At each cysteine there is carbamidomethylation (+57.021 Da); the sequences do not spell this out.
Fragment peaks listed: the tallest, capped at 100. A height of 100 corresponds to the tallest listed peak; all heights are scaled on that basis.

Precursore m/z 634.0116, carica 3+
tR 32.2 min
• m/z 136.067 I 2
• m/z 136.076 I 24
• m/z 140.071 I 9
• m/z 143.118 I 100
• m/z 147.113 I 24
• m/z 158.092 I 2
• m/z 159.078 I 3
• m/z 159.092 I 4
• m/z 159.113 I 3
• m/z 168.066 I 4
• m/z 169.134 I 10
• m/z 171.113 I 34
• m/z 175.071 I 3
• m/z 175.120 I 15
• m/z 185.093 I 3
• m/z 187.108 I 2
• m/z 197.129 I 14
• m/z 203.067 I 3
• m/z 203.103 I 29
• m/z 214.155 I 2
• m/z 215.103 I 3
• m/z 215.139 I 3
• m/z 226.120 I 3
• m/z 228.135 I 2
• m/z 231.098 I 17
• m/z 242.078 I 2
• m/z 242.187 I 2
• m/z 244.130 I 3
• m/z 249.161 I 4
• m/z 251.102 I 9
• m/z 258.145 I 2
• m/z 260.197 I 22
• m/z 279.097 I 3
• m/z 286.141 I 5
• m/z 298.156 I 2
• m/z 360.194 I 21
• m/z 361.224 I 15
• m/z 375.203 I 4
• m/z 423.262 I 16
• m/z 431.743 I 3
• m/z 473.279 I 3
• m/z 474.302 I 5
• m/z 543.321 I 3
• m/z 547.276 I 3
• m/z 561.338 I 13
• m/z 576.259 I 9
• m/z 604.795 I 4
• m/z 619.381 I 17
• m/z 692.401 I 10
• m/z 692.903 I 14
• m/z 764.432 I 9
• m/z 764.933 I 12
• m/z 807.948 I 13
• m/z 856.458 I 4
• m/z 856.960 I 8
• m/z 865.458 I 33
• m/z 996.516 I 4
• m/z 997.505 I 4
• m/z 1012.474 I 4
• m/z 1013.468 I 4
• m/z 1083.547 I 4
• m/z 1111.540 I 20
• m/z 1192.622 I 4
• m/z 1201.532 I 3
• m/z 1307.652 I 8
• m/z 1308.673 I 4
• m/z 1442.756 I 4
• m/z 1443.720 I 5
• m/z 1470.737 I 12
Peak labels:
immonium Y	136.08
a2	143.12
y1	147.11
SV-28 internal	159.11
VP-28 internal	169.13
b2	171.11
DS-28 internal	175.07
SP internal	185.09
SV internal	187.11
VP internal	197.13
DS internal	203.07
VD internal	215.10
y2-18	242.19
a3	258.15
y2	260.20
b3	286.14
PVY internal	360.19
y3	423.26
PVYI internal	473.28
y5	619.38
y12^2	692.40
y12^2 13C	692.90
y14^2	764.43
y14^2 13C	764.93
y15^2	807.95
y16-18^2	856.46
y16^2	865.46
Peptide matches:
#1 AVDSGSPPRESVVPVYIK [very likely, 90%]
Calculated mass: 1899.0102 Da | Explained intensity: 60% | Bonds covered: 8 of 17 | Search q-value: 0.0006 | Order not fixed by the main ion series: A1-V2, G5-S6, P7-V13, P14-V15

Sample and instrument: Taxon: Mus musculus. The protease used was trypsin. The mass spectrometer used for acquisition was Q Exactive.